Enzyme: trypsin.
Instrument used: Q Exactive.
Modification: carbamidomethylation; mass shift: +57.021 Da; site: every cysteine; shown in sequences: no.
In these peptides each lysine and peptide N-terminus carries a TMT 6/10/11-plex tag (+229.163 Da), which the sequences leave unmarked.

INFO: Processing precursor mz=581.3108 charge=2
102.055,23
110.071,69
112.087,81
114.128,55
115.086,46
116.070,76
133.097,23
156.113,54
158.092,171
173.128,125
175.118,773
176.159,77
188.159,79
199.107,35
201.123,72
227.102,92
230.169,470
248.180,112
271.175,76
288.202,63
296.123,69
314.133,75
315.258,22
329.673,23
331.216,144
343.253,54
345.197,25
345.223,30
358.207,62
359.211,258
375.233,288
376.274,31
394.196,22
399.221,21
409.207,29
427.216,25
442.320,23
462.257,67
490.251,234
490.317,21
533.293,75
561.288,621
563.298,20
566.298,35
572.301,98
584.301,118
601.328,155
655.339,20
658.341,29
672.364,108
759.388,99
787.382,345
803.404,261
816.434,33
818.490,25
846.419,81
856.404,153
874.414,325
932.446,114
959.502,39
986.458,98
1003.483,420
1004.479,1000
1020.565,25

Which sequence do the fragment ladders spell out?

For precursor m/z 581.3108 and charge 2+: neutral mass 1160.607 Da.

The y ions, taken from the C-terminus, build up from water plus a proton (19.018):
y1 175.118: +156.100 = R
y2 288.202: +113.084 = L/I
y3 375.233: +87.031 = S
y5 601.328: +226.095 = a gap that may be E + P (this step gives no order)
y6 672.364: +71.036 = A
y7 803.404: +131.040 = M
End of the y ladder to MH+: 358.21 = E with the terminal +229.16

b series, reading in from the N-terminus, initial value a proton (1.007):
b1 359.211: +358.204 = E with the terminal +229.16
b2 490.251: +131.040 = M
b3 561.288: +71.037 = A
b4 658.341: +97.053 = P
b5 787.382: +129.041 = E
b6 874.414: +87.032 = S
(MH+ - H2O) less the final b ion: 269.19 = a gap that may be L/I + R (this step gives no order)

For the matched peptide, EMAPESIR, the calculated mass is 1160.606 Da. Telling L from I takes more than these masses.

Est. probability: 0.99
Peaks accounted for: {"y1": 175.118, "b3": 561.288, "tag ion": 230.169, "b5": 787.382, "b6": 874.414, "y3": 375.233, "y7": 803.404, "b1": 359.211, "b2": 490.251, "y1-NH3": 158.092, "y5": 601.328, "b6-H2O": 856.404, "a1": 331.216, "internal-SI-CO": 173.128, "y5-NH3": 584.301, "y6": 672.364, "a5": 759.388, "prec-H2O²⁺": 572.301, "internal-PE": 227.102, "a6": 846.419, "imm R-NH3": 112.087, "y2-NH3": 271.175, "a3": 533.293, "internal-PES": 314.133, "internal-SI": 201.123, "internal-PES-H2O": 296.123, "a2": 462.257, "y2": 288.202, "y3-NH3": 358.207, "internal-PE-CO": 199.107, "b4": 658.341, "internal-PESI": 427.216, "imm E": 102.055, "y6-NH3": 655.339}